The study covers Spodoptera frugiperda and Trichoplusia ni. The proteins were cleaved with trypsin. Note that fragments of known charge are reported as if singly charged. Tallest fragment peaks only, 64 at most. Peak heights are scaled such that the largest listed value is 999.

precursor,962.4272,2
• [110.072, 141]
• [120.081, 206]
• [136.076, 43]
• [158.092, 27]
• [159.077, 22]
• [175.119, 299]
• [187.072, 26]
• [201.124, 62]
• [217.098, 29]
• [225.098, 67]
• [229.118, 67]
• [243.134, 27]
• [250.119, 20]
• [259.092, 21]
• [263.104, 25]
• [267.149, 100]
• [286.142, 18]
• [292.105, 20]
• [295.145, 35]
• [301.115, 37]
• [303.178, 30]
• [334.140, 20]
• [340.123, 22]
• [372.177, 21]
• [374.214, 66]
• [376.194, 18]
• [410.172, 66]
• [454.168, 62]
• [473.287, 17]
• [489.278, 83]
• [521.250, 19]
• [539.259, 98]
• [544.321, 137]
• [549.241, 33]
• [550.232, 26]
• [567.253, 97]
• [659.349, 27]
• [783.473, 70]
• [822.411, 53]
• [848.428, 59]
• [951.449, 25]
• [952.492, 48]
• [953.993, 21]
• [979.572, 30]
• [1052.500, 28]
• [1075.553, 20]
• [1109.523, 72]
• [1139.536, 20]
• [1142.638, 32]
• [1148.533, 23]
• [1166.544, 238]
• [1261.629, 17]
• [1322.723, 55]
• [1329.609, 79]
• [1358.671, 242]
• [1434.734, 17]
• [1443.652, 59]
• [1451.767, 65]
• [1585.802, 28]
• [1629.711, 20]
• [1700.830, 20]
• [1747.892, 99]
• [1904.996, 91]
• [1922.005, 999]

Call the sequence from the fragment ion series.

The precursor has m/z 962.4272 and charge 2+, which gives a neutral mass of 1922.840 Da.

The y series goes from the C-terminus, and its starting value is water plus a proton (19.018):
y1 175.119: +156.101 = R
y2 303.178: +128.059 = Q
y3 374.214: +71.036 = A
y4 473.287: +99.073 = V
y5 544.321: +71.034 = A
y6 659.349: +115.028 = D
y7 822.411: +163.062 = Y
y8 951.449: +129.038 = E
y9 1052.500: +101.051 = T
y10 1109.523: +57.023 = G
y11 1166.544: +57.021 = G
y12 1329.609: +163.065 = Y
y13 1443.652: +114.043 = N
y15 1629.711: +186.059 = maybe A + D, or E + G; order not shown
Interval from the last y ion to the full peptide (MH+): 294.14 = perhaps F + F

b ladder, starting at 1.007 for a proton, read from the N-terminus:
b2 295.145: +294.138 = perhaps F + F
b3 410.172: +115.027 = D

The complement of y 1443.652 lies 71.03 from b 410.172: A

So far the sequence reads (294.138 Da)DANYGGTEYDAVAQR, with masses in place of the unread parts.

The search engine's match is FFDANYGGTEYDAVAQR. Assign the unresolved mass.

The gap of 294.138 is FF, calculated 294.137.
Whole peptide: calculated 1922.844 Da, measured 1922.840.

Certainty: confident, 99%
Marked peaks:
  175.119 y1
  1166.544 y11
  120.081 immonium F
  544.321 y5
  267.149 a2
  1329.609 y12
  1109.523 y10
  374.214 y3
  410.172 b3
  1443.652 y13
  822.411 y7
  136.076 immonium Y
  301.115 internal DAN
  295.145 b2
  303.178 y2
  1052.500 y9
  659.349 y6
  158.092 y1-NH3
  951.449 y8
  1148.533 y11-H2O
  334.140 internal FDA
  1629.711 y15
  286.142 internal DAV
  473.287 y4